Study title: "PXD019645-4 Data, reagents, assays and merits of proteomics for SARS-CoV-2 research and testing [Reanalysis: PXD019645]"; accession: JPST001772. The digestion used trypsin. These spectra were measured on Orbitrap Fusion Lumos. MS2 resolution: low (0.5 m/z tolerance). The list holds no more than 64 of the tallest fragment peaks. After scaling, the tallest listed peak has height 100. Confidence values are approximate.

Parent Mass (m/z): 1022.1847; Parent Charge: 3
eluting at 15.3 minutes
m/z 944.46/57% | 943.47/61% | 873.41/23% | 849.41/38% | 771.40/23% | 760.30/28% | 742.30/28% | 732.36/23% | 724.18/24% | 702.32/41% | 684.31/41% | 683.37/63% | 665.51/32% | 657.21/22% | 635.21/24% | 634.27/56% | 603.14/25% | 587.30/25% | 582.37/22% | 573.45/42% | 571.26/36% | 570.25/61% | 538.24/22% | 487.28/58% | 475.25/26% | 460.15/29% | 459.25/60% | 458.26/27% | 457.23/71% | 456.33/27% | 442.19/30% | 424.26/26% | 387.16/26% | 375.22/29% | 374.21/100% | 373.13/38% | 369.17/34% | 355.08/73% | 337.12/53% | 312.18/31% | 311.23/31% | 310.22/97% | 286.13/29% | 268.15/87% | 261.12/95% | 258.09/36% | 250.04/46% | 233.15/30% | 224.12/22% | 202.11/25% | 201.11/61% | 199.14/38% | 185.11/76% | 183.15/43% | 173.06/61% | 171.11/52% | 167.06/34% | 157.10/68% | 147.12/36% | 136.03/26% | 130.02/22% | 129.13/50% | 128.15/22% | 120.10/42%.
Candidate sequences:
1. VTEEKDFLNSLSPSTSPTSTPYLLFYK [99%]
Chemical formula: C141H214N30O46 | Calculated mass: 3063.5328 Da | Precursor error: -0.2 ppm | Cleavages seen: 12 of 26 | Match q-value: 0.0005 | Neutral mass: 3063.532 Da | Stretches of unproven order: V1-T2, L8-S10, L11-T20, P21-Y22
Interpreted peaks: 120.10 immonium F; 129.13 y1-H2O; 136.03 immonium Y; 147.12 y1; 173.06 a2; 201.11 b2; 310.22 y2; 312.18 b3-H2O; 457.23 y3; 458.26 y3 M+1; 459.25 b4; 570.25 y4; 582.37 b10^2; 587.30 b5; 683.37 y5; 702.32 b6; 849.41 b7; 943.47 y7